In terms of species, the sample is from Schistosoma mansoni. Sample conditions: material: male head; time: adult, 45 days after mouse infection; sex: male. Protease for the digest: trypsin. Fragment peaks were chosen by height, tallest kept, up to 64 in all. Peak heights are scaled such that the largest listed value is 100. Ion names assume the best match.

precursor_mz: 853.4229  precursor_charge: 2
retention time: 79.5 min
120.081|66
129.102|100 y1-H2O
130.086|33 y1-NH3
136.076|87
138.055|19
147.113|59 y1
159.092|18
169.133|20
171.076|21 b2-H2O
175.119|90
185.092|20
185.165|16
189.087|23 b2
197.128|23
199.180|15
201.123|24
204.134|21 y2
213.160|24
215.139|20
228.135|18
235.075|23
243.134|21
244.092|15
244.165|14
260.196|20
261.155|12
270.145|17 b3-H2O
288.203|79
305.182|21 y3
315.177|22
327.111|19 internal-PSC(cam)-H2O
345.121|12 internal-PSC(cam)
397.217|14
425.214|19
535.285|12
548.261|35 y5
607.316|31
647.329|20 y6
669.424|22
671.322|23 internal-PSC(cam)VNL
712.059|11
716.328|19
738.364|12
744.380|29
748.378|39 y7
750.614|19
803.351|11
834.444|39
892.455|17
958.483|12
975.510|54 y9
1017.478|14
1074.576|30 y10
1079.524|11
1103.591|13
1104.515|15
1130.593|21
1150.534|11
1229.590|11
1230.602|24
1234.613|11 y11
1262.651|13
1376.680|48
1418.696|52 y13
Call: TSVPSC(cam)VNLTVNETGK (near certain, 99%)
Modified residues: carbamidomethylation on C6
Molecular formula: C70H120N20O27S
Error: -2.3 ppm
Matched intensity: 35%
Protein match: RNA helicase (A0A3Q0KCI5)
Position in protein: 589-604
Observed mass: 1704.831 Da